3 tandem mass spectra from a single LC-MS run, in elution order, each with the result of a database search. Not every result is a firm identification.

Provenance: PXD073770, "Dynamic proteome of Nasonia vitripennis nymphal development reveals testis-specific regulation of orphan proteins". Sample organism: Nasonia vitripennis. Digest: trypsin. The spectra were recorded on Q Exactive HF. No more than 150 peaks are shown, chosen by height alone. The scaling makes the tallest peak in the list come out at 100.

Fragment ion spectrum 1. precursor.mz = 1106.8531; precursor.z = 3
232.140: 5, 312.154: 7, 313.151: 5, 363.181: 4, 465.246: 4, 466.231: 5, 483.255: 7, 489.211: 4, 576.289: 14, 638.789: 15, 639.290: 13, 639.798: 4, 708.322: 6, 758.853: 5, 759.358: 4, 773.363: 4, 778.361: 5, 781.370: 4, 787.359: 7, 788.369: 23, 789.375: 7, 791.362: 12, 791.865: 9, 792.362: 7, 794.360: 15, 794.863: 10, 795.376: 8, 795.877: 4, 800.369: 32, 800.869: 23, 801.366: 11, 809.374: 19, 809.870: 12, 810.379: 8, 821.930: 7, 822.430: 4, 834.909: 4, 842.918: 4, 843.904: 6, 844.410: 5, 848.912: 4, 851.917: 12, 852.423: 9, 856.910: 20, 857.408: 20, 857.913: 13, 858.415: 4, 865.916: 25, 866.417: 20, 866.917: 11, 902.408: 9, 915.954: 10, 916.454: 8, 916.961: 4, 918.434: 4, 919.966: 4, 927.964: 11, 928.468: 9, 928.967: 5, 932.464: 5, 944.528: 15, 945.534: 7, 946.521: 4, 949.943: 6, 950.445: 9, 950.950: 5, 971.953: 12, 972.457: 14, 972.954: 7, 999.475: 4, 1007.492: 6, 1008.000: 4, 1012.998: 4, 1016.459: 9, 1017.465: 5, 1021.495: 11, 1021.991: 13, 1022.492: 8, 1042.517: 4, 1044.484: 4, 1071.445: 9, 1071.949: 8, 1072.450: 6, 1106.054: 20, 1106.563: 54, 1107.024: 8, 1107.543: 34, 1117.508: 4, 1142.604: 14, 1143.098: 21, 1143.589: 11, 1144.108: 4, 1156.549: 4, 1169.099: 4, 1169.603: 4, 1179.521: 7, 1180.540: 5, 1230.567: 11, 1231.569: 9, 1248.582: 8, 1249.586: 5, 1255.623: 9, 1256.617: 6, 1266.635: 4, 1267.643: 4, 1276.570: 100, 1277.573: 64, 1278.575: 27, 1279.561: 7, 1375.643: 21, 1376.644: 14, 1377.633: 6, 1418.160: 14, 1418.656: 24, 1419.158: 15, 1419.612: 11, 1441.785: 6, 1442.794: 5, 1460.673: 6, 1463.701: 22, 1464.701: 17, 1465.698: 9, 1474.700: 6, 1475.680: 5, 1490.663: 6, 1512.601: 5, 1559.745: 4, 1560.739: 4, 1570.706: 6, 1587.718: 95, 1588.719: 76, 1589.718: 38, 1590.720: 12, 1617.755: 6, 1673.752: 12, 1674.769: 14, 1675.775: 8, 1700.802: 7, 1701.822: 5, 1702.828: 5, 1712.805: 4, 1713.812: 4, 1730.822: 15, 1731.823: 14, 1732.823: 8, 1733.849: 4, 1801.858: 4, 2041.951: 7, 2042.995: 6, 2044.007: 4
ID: IGPSQPSQHSHVC[+57.0215]TTLPDVPYNNPDNVMGR with an M+1 precursor 99%
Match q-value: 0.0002
Neutral mass: 3317.537 Da (M+1 peak)
Ion assignments:
- 232.140: y2
- 363.181: y3
- 576.289: y5
- 788.369: y7
- 902.408: y8
- 1016.459: y9
- 1179.521: y10
- 1276.570: y11
- 638.789: y11++
- 1375.643: y12
- 1490.663: y13
- 1587.718: y14
- 794.360: y14++
- 1700.802: y15
- 1801.858: y16
- 1418.160: y25++
- 1017.465: y27+++
- 483.255: b5
- 932.464: b9
- 1156.549: b11
- 1255.623: b12
- 708.322: b13++
- 758.853: b14++
- 1617.755: b15
- 809.374: b15++
- 1730.822: b16
- 865.916: b16++
- 971.953: b18++
- 2041.951: b19
- 1021.495: b19++
- 1570.706: y14-NH3
- 465.246: b5-H2O
- 466.231: b5-NH3
- 778.361: b8-NH3
- 800.369: b15-H2O++
- 1712.805: b16-H2O
- 856.910: b16-H2O++
- 1702.828: a16
- 312.154: int. PDV
- 313.151: int. PSQ
- 489.211: int. PYNN
- 639.290: y11++ isotope
- 759.358: b14++ isotope
- 789.375: y7 isotope
- 794.863: y14++ isotope
- 800.869: b15-H2O++ isotope
- 801.366: b15-H2O++ 2nd isotope
- 809.870: b15++ isotope
- 857.408: b16-H2O++ isotope
- 857.913: b16-H2O++ 2nd isotope
- 858.415: b16-H2O++ 3rd isotope
- 866.417: b16++ isotope
- 866.917: b16++ 2nd isotope
- 972.457: b18++ isotope
- 972.954: b18++ 2nd isotope
- 1021.991: b19++ isotope
- 1022.492: b19++ 2nd isotope
- 1256.617: b12 isotope
- 1277.573: y11 isotope
- 1278.575: y11 2nd isotope
- 1376.644: y12 isotope
- 1418.656: y25++ isotope
- 1419.158: y25++ 2nd isotope
- 1588.719: y14 isotope
- 1589.718: y14 2nd isotope
- 1590.720: y14 3rd isotope
- 1713.812: b16-H2O isotope
- 1731.823: b16 isotope
- 1732.823: b16 2nd isotope

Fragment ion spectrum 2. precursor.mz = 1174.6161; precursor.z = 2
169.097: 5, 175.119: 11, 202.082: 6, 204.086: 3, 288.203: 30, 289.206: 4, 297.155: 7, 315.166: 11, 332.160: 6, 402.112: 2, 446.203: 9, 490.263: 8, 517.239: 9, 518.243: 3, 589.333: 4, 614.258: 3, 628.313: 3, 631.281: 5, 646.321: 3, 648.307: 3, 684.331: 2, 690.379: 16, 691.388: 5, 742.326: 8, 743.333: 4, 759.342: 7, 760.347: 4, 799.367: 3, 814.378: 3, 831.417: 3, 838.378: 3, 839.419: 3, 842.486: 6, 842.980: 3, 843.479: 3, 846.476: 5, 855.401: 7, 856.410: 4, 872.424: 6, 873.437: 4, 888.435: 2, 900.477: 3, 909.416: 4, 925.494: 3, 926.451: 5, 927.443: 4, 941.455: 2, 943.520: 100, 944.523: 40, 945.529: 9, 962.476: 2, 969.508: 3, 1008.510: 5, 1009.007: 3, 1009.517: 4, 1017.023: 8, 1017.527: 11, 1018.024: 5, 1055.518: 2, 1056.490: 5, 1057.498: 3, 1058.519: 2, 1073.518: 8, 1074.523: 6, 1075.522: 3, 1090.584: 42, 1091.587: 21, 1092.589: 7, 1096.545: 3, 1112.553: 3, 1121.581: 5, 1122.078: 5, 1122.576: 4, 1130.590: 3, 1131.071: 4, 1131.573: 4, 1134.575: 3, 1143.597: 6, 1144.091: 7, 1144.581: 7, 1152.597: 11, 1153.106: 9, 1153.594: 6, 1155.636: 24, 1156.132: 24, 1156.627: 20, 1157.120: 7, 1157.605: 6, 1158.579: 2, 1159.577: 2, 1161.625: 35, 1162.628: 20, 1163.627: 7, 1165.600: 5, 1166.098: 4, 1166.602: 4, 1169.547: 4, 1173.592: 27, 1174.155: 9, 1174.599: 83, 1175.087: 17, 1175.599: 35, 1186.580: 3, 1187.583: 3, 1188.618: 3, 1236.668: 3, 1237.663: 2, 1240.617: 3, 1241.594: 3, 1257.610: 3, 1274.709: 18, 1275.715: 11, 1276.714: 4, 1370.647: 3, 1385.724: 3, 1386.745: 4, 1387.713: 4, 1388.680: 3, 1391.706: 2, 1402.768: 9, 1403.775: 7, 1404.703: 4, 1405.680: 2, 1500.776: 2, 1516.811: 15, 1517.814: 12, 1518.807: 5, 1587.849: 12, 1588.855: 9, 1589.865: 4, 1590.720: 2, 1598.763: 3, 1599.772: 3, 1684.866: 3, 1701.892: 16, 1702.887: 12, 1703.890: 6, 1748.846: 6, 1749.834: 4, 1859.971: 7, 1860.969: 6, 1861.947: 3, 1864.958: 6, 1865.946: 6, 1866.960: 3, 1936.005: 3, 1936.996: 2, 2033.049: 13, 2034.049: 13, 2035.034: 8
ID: NSLPAYNANQLAFPGVTVSDIR with an M+1 precursor 99%
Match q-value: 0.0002
Protein's organism: Nasonia vitripennis
Neutral mass: 2347.218 Da (M+1 peak)
Ion assignments:
- 175.119: y1
- 288.203: y2
- 490.263: y4
- 589.333: y5
- 690.379: y6
- 846.476: y8
- 943.520: y9
- 1090.584: y10
- 1161.625: y11
- 1274.709: y12
- 1402.768: y13
- 1516.811: y14
- 1587.849: y15
- 1701.892: y16
- 1864.958: y17
- 1936.005: y18
- 2033.049: y19
- 1017.023: y19++
- 202.082: b2
- 315.166: b3
- 646.321: b6
- 1186.580: b11
- 1404.703: b13
- 1684.866: y16-NH3
- 1008.510: y19-NH3++
- 297.155: b3-H2O
- 628.313: b6-H2O
- 814.378: b8-NH3
- 1165.600: parent-NH3++
- 169.097: int. PA
- 332.160: int. PAY
- 446.203: int. PAYN
- 517.239: int. PAYNA
- 631.281: int. PAYNAN
- 289.206: y2 isotope
- 518.243: int. PAYNA isotope
- 691.388: y6 isotope
- 944.523: y9 isotope
- 945.529: y9 2nd isotope
- 1009.007: y19-NH3++ isotope
- 1009.517: y19-NH3++ 2nd isotope
- 1017.527: y19++ isotope
- 1018.024: y19++ 2nd isotope
- 1091.587: y10 isotope
- 1092.589: y10 2nd isotope
- 1162.628: y11 isotope
- 1163.627: y11 2nd isotope
- 1166.098: parent-NH3++ isotope
- 1166.602: parent-NH3++ 2nd isotope
- 1187.583: b11 isotope
- 1275.715: y12 isotope
- 1276.714: y12 2nd isotope
- 1403.775: y13 isotope
- 1517.814: y14 isotope
- 1518.807: y14 2nd isotope
- 1588.855: y15 isotope
- 1589.865: y15 2nd isotope
- 1702.887: y16 isotope
- 1703.890: y16 2nd isotope
- 1865.946: y17 isotope
- 1866.960: y17 2nd isotope
- 1936.996: y18 isotope
- 2034.049: y19 isotope

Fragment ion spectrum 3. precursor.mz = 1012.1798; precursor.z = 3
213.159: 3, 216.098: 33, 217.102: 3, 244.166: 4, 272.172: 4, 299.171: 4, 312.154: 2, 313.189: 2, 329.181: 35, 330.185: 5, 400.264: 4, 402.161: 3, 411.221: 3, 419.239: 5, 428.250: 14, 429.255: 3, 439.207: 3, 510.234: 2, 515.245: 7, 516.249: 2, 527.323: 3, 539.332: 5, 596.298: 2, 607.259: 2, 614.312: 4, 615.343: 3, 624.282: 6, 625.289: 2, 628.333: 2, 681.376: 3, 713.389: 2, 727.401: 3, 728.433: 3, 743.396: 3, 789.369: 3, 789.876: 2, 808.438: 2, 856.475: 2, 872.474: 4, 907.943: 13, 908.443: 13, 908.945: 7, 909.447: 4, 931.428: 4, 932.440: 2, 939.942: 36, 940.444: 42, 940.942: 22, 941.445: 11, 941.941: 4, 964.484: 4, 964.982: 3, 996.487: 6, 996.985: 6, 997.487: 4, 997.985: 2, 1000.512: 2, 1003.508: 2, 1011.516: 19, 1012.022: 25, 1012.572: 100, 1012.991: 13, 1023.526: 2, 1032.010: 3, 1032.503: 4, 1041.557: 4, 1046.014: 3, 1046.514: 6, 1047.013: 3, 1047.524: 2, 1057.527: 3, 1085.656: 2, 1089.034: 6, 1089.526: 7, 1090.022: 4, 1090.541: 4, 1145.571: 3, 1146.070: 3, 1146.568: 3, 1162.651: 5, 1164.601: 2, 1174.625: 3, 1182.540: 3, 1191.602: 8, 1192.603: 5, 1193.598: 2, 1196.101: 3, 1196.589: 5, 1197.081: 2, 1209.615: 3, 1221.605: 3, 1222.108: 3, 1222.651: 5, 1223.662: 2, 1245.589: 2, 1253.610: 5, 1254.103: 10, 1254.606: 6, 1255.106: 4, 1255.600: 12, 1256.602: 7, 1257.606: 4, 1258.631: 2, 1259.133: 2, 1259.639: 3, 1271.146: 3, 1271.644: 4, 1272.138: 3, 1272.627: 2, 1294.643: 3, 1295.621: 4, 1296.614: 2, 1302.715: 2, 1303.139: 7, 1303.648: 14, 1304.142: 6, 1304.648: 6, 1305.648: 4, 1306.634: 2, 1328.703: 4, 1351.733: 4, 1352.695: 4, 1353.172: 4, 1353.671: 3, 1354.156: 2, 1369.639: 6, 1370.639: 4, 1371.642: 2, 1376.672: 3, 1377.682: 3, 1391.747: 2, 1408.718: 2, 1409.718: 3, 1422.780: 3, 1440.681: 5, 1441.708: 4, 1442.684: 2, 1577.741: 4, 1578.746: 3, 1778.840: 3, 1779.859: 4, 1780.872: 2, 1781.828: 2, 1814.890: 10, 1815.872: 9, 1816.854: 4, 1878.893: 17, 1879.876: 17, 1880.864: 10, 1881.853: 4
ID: SQLVVDTLNAIPGFHANPAMGAM[+15.9949]YVFPR with an M+2 precursor 50% / SQLVVDTLNAIPGFHANPAM[+15.9949]GAMYVFPR with an M+2 precursor 45%
Protein's organism: Nasonia vitripennis
Neutral mass: 3033.518 Da (M+2 peak)
Ion assignments for the first candidate:
- 272.172: y2
- 419.239: y3
- 681.376: y5
- 1255.600: y11
- 1369.639: y12
- 1440.681: y13
- 1577.741: y14
- 789.369: y14++
- 1781.828: y16
- 1878.893: y17
- 939.942: y17++
- 996.487: y18++
- 1032.010: y19++
- 1089.034: y20++
- 1145.571: y21++
- 1196.101: y22++
- 1253.610: y23++
- 1303.139: y24++
- 1352.695: y25++
- 216.098: b2
- 329.181: b3
- 428.250: b4
- 527.323: b5
- 743.396: b7
- 856.475: b8
- 1041.557: b10
- 1191.602: y11-CH4SO
- 1305.648: y12-CH4SO
- 1814.890: y17-CH4SO
- 907.943: y17-CH4SO++
- 931.428: y17-NH3++
- 964.484: y18-CH4SO++
- 1221.605: y23-CH4SO++
- 1271.146: y24-CH4SO++
- 1294.643: y24-NH3++
- 312.154: b3-NH3
- 411.221: b4-NH3
- 1011.516: parent+++
- 213.159: int. LV
- 299.171: int. LNA
- 217.102: b2 isotope
- 330.185: b3 isotope
- 429.255: b4 isotope
- 789.876: y14++ isotope
- 908.443: y17-CH4SO++ isotope
- 908.945: y17-CH4SO++ 2nd isotope
- 909.447: y17-CH4SO++ 3rd isotope
- 940.444: y17++ isotope
- 940.942: y17++ 2nd isotope
- 941.445: y17++ 3rd isotope
- 964.982: y18-CH4SO++ isotope
- 996.985: y18++ isotope
- 997.487: y18++ 2nd isotope
- 997.985: y18++ 3rd isotope
- 1032.503: y19++ isotope
- 1146.070: y21++ isotope
- 1146.568: y21++ 2nd isotope
- 1192.603: y11-CH4SO isotope
- 1193.598: y11-CH4SO 2nd isotope
- 1222.108: y23-CH4SO++ isotope
- 1254.103: y23++ isotope
- 1254.606: y23++ 2nd isotope
- 1255.106: y23++ 3rd isotope
- 1256.602: y11 isotope
- 1257.606: y11 2nd isotope
- 1271.644: y24-CH4SO++ isotope
- 1272.138: y24-CH4SO++ 2nd isotope
- 1303.648: y24++ isotope
- 1304.142: y24++ 2nd isotope
- 1304.648: y24++ 3rd isotope
- 1370.639: y12 isotope
- 1371.642: y12 2nd isotope
- 1578.746: y14 isotope